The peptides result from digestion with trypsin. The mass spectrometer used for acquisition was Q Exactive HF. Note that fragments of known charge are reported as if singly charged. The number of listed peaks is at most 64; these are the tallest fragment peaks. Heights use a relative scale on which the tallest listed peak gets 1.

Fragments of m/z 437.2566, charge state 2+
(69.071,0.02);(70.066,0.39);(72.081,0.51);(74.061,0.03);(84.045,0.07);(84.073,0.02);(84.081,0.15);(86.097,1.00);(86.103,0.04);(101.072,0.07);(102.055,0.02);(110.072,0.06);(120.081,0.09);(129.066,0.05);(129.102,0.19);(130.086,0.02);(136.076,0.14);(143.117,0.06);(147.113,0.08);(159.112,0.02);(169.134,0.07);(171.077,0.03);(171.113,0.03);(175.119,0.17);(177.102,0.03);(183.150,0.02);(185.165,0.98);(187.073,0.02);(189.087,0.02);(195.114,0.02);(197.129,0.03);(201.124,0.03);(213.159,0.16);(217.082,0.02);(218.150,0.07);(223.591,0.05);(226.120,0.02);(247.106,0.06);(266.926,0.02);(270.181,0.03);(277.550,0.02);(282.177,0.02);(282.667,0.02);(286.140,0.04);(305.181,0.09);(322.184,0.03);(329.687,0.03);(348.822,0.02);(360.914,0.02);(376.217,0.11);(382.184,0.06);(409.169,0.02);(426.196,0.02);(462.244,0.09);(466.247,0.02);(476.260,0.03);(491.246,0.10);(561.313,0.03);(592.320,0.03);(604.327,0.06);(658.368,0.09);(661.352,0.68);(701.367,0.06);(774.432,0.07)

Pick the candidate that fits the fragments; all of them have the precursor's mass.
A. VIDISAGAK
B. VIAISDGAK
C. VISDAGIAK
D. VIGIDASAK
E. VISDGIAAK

VIGIDASAK, choice D. Series b and y, matched ions: 5 for A, 5 for B, 5 for C, 10 for D and 5 for E.

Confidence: 99%
Peaks accounted for:
72.08 immonium V
84.08 immonium K-NH3
86.10 immonium L/I
129.10 y1-H2O
130.09 y1-NH3
143.12 internal IG-CO
147.11 y1
171.11 internal IG
185.17 a2
187.07 internal DA
201.12 y2-NH3
213.16 b2
218.15 y2
270.18 b3
286.14 internal GID
305.18 y3
376.22 y4
491.25 y5
604.33 y6
661.35 y7
774.43 y8